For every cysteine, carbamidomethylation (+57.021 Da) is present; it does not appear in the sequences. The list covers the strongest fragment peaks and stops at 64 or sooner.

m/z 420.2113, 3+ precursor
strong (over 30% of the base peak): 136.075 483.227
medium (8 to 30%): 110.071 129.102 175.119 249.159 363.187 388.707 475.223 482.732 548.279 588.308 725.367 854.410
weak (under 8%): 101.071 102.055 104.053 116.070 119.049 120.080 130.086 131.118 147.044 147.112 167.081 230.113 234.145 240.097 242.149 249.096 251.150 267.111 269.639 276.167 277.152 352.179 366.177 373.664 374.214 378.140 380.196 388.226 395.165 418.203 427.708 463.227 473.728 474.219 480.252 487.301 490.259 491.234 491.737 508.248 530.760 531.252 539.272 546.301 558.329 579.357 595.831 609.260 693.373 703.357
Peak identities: [(175.119, "y1"), (418.203, "y3"), (475.223, "y4"), (588.308, "y5"), (725.367, "y6"), (363.187, "y6²⁺"), (854.410, "y7"), (427.708, "y7²⁺"), (491.737, "y8²⁺"), (548.279, "y9²⁺"), (277.152, "b2"), (482.732, "y8-H2O²⁺"), (483.227, "y8-NH3²⁺"), (539.272, "y9-H2O²⁺"), (249.159, "a2"), (242.149, "int LQ"), (251.150, "int HL"), (395.165, "int QEH"), (508.248, "int LQEH"), (101.071, "imm(Q)"), (102.055, "imm(E)"), (110.071, "imm(H)"), (136.075, "imm(Y)")]
Leading candidate: YLQEHLGNER
Chance of being right: 99%
PTMs: none
Formula: C54H83N17O18
Calculated monoisotopic mass: 1257.6102 Da
Error: +1.5 ppm
Matched intensity: 67%
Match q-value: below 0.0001
Observed mass: 1257.612 Da

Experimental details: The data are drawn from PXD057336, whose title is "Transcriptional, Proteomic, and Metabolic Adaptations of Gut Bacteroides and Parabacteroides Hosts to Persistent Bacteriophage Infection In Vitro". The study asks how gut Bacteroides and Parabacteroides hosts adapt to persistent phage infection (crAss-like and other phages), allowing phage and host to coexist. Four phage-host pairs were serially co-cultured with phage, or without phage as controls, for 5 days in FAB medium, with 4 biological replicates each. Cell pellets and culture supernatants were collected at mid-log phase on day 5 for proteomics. Peptides were generated by digestion with trypsin. Fragmentation was carried out by HCD, with Orbitrap Exploris 480 as the instrument.